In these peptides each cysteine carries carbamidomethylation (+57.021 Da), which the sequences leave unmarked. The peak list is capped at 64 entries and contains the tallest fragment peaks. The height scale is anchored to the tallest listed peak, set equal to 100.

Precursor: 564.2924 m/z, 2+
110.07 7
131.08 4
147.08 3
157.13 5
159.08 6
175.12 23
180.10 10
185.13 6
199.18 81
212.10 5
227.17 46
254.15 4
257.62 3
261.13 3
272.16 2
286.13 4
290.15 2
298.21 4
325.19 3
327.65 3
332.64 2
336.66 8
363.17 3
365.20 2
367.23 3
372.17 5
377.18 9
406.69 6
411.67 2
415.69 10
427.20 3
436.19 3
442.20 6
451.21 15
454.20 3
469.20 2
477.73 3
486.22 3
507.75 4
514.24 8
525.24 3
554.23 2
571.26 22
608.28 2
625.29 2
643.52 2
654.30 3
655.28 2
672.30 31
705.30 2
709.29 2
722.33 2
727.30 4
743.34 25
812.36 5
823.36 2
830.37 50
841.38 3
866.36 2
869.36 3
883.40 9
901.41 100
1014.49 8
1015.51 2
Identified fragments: immonium H 110.07, AS-CO internal 131.08, LA-CO internal 157.13, AS internal 159.08, y(1) 175.12, LA internal 185.13, a(2) 199.18, b(2) 227.17, LAS-H2O internal 254.15, LAS internal 272.16, y(5)++ 286.13, y(2) 290.15, b(3) 298.21, y(6)-H2O++ 327.65, y(6)++ 336.66, y(7)-H2O++ 363.17, b(4)-H2O 367.23, y(7)++ 372.17, y(3) 377.18, y(8)-H2O++ 406.69, y(8)++ 415.69, y(9)-H2O++ 442.20, y(9)++ 451.21, y(10)++ 507.75, y(4) 514.24, y(5)-NH3 554.23, y(5) 571.26, y(6)-H2O 654.30, y(6)-NH3 655.28, y(6) 672.30, y(7) 743.34, y(8)-H2O 812.36, y(8) 830.37, y(9)-H2O 883.40, y(9) 901.41, y(10) 1014.49
Candidate sequences:
1. LLASATGHSDR: 99%
Molecular formula: C46H78N16O17 | Explained intensity: 87% | Bond coverage: 10 of 10 | Residues whose order the peaks leave open: none

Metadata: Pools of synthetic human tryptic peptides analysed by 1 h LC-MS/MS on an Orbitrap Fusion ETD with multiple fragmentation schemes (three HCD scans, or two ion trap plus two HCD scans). Sample details: run type: standard. Fragmentation = HCD. Material: synthetic peptides.